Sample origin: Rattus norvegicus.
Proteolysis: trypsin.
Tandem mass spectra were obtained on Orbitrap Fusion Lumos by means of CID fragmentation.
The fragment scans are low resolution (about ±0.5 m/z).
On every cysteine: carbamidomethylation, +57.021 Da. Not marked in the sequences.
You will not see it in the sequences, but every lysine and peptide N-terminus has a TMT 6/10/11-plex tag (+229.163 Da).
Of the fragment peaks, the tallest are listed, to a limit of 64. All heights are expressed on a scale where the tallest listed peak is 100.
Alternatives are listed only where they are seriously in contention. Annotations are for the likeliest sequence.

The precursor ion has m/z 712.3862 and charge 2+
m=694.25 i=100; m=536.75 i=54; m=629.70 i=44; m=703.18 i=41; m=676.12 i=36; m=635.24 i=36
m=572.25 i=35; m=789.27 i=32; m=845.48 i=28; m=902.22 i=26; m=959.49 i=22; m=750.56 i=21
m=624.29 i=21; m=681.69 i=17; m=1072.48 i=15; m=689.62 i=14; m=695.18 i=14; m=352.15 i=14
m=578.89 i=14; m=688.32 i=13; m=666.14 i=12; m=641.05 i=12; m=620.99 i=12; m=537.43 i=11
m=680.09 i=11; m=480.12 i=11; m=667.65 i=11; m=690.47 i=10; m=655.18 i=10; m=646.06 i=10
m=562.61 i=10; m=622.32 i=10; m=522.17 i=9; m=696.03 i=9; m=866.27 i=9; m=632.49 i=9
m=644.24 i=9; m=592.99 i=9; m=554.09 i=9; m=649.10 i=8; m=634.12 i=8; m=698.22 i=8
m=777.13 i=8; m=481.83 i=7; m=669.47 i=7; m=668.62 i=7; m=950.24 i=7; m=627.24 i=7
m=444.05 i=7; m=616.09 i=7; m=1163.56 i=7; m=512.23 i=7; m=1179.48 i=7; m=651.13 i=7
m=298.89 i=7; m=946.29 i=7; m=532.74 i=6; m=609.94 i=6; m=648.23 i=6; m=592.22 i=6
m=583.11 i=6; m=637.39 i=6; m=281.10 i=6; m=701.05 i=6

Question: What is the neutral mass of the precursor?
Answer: First m/z − 1.00728, then × 2: 1422.758 Da.

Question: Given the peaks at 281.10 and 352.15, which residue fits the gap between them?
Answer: It works out to 71.05, which fits alanine (A) (residue mass 71.04).

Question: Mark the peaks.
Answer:
y2 +DF: 281.10
y3 +A: 352.15
y8: 789.27
b3 +EYL: 635.24
b5 +PI: 845.48
b7 +GG: 959.49
b8 +L: 1072.48
b2 or y5: 522.17
y9 or b6: 902.22
p-H2O^2: 703.18

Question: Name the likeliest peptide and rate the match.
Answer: EYLPIGGLADF, probability 0.99